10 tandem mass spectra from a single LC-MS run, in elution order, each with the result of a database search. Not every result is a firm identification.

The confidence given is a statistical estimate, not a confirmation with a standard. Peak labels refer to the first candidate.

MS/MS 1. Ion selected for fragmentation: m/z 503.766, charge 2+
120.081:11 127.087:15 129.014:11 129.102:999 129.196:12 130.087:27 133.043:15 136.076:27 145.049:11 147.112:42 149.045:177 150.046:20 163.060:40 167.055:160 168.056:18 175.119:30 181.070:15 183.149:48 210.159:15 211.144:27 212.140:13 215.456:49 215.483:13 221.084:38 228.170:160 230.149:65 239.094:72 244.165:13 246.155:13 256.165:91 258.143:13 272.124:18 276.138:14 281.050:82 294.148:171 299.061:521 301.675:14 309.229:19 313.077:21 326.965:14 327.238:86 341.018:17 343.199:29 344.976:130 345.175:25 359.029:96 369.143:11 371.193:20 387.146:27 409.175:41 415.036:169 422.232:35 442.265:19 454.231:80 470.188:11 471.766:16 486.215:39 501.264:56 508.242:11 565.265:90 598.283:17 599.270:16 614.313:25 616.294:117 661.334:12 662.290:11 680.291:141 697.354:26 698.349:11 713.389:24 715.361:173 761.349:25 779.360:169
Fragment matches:
147.112 → y1
680.291 → y5
779.360 → y6
228.170 → b2
327.238 → b3
129.102 → y1-H2O
130.087 → y1-NH3
258.143 → y2-NH3
616.294 → y5-CH4SO
715.361 → y6-CH4SO
761.349 → y6-H2O
210.159 → b2-H2O
211.144 → b2-NH3
309.229 → b3-H2O
471.766 → parent-CH4SO^2
Top candidate: KVVEM[Oxidation]EQK
P(correct): 85%
Other candidates: something else 15%
Modified residues: oxidation on M5 | Precursor neutral mass: 1005.517 Da | Residues whose order the peaks leave open: K1-V2, E4-Q7

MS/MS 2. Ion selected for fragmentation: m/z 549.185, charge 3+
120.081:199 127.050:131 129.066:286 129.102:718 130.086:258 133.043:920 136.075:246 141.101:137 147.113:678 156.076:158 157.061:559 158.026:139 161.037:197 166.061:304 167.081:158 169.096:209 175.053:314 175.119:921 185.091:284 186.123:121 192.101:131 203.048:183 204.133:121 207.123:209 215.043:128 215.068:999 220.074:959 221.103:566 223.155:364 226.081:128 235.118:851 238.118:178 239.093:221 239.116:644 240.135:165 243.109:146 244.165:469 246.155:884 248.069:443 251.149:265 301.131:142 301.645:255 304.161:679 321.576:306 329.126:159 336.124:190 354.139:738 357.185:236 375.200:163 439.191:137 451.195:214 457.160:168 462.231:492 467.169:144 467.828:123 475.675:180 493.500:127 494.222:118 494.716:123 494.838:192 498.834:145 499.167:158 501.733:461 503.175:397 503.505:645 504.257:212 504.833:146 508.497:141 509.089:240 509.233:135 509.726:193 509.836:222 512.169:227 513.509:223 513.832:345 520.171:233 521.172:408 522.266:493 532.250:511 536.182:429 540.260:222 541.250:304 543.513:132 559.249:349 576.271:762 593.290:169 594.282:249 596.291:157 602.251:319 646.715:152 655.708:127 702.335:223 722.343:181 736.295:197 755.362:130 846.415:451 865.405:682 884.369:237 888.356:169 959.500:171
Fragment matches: no ion series assigned
Top candidate: no confident match
Precursor neutral mass: 1644.533 Da

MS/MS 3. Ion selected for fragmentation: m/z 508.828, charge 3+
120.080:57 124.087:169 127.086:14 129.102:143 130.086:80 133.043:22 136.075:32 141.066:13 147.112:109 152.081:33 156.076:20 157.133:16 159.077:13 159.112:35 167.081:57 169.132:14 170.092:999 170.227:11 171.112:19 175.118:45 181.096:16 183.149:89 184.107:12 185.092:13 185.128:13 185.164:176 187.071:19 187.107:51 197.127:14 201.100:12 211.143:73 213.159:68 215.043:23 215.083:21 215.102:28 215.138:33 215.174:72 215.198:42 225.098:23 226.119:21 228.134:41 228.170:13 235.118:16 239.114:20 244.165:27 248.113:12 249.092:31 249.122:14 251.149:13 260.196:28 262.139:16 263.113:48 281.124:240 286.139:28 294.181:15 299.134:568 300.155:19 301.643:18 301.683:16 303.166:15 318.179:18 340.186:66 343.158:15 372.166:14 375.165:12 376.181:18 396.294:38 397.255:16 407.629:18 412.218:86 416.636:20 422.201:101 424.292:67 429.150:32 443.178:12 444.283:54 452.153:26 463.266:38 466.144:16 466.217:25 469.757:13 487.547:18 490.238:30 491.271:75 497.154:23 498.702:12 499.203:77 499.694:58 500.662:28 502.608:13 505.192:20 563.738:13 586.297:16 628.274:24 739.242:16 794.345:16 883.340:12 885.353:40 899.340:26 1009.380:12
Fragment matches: no ion series assigned
Top candidate: unidentified
Precursor neutral mass: 1523.462 Da

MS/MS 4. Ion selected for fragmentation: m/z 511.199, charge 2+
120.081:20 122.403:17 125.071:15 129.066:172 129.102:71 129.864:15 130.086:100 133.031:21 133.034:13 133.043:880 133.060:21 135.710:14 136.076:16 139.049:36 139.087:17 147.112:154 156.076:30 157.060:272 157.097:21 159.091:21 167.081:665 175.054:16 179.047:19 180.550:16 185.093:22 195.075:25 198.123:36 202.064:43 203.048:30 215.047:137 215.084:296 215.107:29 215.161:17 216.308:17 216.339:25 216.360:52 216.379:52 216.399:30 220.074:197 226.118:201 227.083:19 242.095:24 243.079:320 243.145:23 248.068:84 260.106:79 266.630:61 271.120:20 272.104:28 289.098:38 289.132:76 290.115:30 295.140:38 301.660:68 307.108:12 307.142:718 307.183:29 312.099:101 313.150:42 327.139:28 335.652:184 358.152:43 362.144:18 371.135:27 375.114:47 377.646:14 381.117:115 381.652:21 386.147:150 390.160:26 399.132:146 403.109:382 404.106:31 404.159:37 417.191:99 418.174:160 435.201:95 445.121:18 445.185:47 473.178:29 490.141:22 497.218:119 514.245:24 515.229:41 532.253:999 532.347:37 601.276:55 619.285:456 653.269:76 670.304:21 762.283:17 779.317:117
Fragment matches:
147.112 → y1
307.142 → y2
435.201 → y3
532.253 → y4
266.630 → y4^2
619.285 → y5
779.317 → y6
390.160 → y6^2
243.079 → b2
403.109 → b3
490.141 → b4
129.102 → y1-H2O
130.086 → y1-NH3
289.132 → y2-H2O
290.115 → y2-NH3
417.191 → y3-H2O
418.174 → y3-NH3
514.245 → y4-H2O
515.229 → y4-NH3
601.276 → y5-H2O
762.283 → y6-NH3
381.652 → y6-NH3^2
215.084 → a2
375.114 → a3
157.097 → int. SP-CO
167.081 → int. SP-H2O
185.093 → int. SP
198.123 → int. PQ-CO
220.074 → int. C[Carbamidomethyl]S-CO
226.118 → int. PQ
248.068 → int. C[Carbamidomethyl]S
289.098 → int. QC[Carbamidomethyl]
295.140 → int. SPQ-H2O
313.150 → int. SPQ
386.147 → int. PQC[Carbamidomethyl]
473.178 → int. C[Carbamidomethyl]SPQ
133.043 → C(cam) immonium
Top candidate: [Gln->pyro-Glu]-QMC[Carbamidomethyl]SPQC[Carbamidomethyl]K
P(correct): 99%
Other candidates: none in contention
Modified residues: cyclisation to pyroglutamate on the N-terminus, carbamidomethylation on C3 and carbamidomethylation on C7 | Precursor neutral mass: 1020.383 Da | Residues whose order the peaks leave open: Q1-M2

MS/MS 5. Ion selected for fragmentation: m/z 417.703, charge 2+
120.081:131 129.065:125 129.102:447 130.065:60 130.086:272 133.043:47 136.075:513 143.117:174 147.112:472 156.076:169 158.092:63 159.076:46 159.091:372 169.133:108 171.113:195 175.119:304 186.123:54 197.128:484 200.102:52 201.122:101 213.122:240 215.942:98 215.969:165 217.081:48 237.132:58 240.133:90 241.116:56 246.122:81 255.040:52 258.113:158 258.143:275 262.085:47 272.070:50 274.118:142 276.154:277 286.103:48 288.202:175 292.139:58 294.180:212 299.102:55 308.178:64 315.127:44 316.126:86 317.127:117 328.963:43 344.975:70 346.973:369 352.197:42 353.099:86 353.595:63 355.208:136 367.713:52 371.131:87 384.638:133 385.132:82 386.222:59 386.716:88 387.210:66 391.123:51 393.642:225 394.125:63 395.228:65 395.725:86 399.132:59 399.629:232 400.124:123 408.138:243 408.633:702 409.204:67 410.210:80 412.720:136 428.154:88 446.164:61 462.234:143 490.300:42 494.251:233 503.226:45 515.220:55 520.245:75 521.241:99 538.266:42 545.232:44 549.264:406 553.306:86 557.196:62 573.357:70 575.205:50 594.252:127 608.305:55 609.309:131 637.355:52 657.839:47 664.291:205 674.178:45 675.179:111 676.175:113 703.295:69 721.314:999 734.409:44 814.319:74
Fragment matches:
147.112 → y1
258.113 → b2
315.127 → b3
446.164 → b4
575.205 → b5
129.102 → y1-H2O
130.086 → y1-NH3
428.154 → b4-H2O
557.196 → b5-H2O
Top candidate: QEGMELK
P(correct): 90%
Other candidates: none in contention
Modified residues: none | Precursor neutral mass: 833.391 Da | Residues whose order the peaks leave open: Q1-E2

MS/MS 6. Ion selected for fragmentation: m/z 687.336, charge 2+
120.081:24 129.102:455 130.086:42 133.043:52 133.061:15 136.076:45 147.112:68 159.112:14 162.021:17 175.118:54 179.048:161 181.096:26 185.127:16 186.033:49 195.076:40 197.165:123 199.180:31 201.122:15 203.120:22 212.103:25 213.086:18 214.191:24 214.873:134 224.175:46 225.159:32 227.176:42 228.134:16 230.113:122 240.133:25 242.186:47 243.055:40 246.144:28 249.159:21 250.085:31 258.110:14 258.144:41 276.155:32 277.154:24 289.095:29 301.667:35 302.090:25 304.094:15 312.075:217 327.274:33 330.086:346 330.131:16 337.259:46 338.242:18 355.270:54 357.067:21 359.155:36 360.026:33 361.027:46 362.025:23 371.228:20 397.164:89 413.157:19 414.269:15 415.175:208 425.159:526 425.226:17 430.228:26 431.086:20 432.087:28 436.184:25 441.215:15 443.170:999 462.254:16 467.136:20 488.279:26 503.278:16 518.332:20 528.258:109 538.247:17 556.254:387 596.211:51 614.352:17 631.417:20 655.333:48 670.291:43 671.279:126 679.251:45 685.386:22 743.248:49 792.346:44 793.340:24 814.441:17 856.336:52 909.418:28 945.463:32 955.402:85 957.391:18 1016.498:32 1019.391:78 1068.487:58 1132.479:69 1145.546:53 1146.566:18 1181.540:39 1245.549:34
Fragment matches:
147.112 → y1
276.155 → y2
436.184 → y3
596.211 → y4
743.248 → y5
856.336 → y6
1019.391 → y7
1132.479 → y8
242.186 → b2
355.270 → b3
518.332 → b4
631.417 → b5
129.102 → y1-H2O
130.086 → y1-NH3
258.144 → y2-H2O
679.251 → y5-CH4SO
955.402 → y7-CH4SO
1068.487 → y8-CH4SO
224.175 → b2-H2O
225.159 → b2-NH3
337.259 → b3-H2O
338.242 → b3-NH3
214.191 → a2
327.274 → a3
655.333 → parent-CH4SO^2
133.043 → C(cam) immonium
136.076 → Y immonium
Top candidate: KLIYIM[Oxidation]C[Carbamidomethyl]C[Carbamidomethyl]EK
P(correct): 90%
Other candidates: none in contention
Modified residues: oxidation on M6, carbamidomethylation on C7 and carbamidomethylation on C8 | Precursor neutral mass: 1372.657 Da | Residues whose order the peaks leave open: K1-L2

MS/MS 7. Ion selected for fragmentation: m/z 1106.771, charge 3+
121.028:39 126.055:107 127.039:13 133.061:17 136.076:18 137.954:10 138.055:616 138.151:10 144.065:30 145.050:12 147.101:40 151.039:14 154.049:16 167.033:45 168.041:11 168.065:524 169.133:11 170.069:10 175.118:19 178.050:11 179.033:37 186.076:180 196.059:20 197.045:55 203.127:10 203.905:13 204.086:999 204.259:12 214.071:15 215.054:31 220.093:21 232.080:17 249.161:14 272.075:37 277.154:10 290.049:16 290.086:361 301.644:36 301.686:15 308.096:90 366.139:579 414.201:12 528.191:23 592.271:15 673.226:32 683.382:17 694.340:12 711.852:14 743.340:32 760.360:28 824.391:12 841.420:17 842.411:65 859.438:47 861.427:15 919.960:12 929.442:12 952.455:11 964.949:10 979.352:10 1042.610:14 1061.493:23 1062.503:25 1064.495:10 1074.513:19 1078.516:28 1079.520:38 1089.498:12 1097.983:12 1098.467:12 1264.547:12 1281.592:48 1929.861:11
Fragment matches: no ion series assigned
Top candidate: no confident match
Precursor neutral mass: 3317.291 Da

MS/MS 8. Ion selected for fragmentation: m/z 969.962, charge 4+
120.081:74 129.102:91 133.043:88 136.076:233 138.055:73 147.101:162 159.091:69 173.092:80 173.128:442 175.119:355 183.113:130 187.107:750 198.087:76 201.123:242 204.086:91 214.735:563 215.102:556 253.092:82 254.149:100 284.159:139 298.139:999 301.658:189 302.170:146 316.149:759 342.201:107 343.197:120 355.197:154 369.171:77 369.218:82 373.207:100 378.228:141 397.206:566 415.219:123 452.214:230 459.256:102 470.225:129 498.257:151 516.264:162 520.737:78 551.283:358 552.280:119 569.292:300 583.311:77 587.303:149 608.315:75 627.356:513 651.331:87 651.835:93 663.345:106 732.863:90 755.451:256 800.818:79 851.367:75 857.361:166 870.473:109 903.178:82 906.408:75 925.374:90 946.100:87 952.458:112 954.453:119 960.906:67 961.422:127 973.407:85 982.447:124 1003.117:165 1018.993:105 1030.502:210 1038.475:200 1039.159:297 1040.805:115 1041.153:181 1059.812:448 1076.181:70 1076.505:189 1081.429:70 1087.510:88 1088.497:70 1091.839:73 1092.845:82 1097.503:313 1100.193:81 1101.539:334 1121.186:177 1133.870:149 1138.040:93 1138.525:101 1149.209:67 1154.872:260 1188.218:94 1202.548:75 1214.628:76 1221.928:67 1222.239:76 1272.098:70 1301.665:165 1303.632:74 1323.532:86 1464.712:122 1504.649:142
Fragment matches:
175.119 → y1
627.356 → y5
755.451 → y6
378.228 → y6^2
870.473 → y7
1030.502 → y8
1101.539 → y9
551.283 → y9^2
1214.628 → y10
1301.665 → y11
651.331 → y11^2
1464.712 → y12
732.863 → y12^2
954.453 → y16^2
1018.993 → y17^2
1087.510 → y18^2
1138.040 → y19^2
1202.548 → y20^2
1040.805 → y26^3
1059.812 → y27^3
1097.503 → y28^3
1121.186 → y29^3
1154.872 → y30^3
215.102 → b2
316.149 → b3
415.219 → b4
516.264 → b5
587.303 → b6
1003.117 → b27^3
298.139 → b3-H2O
397.206 → b4-H2O
498.257 → b5-H2O
569.292 → b6-H2O
187.107 → a2
173.092 → int. TA
173.128 → int. VT-CO
183.113 → int. VT-H2O
201.123 → int. VT
284.159 → int. TVT-H2O
302.170 → int. TVT
343.197 → int. TAIG
373.207 → int. TVTA
120.081 → F immonium
133.043 → C(cam) immonium
136.076 → Y immonium
651.835 → y11^2 iso1
Top candidate: DVTVTAIGIGDM[Oxidation]FHETHESENLYSIAC[Carbamidomethyl]DKPQQVR
P(correct): 99%
Other candidates: none in contention
Modified residues: oxidation on M12 and carbamidomethylation on C27 | Precursor neutral mass: 3875.819 Da | Residues whose order the peaks leave open: D1-V2, I9-H14, S19-L22, P30-V33

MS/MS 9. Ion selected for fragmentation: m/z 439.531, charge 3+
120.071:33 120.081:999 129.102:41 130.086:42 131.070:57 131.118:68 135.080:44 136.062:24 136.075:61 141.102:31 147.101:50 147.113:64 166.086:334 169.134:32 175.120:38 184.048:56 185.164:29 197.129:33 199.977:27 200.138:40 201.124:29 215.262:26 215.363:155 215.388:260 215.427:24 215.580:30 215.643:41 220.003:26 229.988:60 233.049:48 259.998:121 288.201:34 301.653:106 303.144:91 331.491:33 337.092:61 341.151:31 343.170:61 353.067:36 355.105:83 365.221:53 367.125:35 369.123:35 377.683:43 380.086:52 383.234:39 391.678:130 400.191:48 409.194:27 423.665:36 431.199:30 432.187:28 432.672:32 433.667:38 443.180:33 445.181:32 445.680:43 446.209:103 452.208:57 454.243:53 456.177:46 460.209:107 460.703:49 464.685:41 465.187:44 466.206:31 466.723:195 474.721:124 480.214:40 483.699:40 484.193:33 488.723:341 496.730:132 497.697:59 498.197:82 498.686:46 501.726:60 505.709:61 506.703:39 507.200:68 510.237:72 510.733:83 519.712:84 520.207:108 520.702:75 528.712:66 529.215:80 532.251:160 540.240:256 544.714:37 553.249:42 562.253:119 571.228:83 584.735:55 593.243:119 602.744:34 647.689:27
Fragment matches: no ion series assigned
Top candidate: no confident match
Precursor neutral mass: 1315.571 Da

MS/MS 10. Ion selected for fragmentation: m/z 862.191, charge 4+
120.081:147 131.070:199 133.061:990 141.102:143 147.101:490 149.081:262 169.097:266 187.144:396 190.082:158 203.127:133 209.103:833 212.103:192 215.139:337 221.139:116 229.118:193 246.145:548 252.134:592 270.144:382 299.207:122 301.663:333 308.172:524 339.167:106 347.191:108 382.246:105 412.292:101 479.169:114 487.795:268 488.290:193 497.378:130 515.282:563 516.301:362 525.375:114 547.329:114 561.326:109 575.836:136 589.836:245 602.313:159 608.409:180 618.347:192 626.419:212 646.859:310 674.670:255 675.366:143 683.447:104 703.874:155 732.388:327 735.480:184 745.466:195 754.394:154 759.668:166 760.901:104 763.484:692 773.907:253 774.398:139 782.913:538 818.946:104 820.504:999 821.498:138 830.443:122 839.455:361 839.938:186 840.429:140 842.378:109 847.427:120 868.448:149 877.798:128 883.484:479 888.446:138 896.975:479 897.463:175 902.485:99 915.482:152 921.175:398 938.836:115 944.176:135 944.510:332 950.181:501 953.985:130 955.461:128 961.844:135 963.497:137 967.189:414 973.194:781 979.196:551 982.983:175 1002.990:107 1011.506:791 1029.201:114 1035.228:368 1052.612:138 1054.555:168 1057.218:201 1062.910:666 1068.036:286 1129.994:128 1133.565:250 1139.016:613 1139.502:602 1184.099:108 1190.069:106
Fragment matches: no ion series assigned
Top candidate: unidentified
Precursor neutral mass: 3444.735 Da

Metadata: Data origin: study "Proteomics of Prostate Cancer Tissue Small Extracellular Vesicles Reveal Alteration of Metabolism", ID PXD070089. Organism(s): Mus musculus. The study compares the proteome of small extracellular vesicles isolated from orthotopic prostate tumours in nude mice with those from normal prostate tissue, to find metabolic changes linked to prostate cancer. Tumours came from implanted luciferase-labelled prostate cancer cells, and tissues were harvested after four weeks. Recorded for this sample: material: prostate tissue small extracellular vesicles; extract: ultracentrifugation with iodixanol density cushion. The proteins underwent trypsin digestion. Instrument = Q Exactive HF; fragmentation = HCD.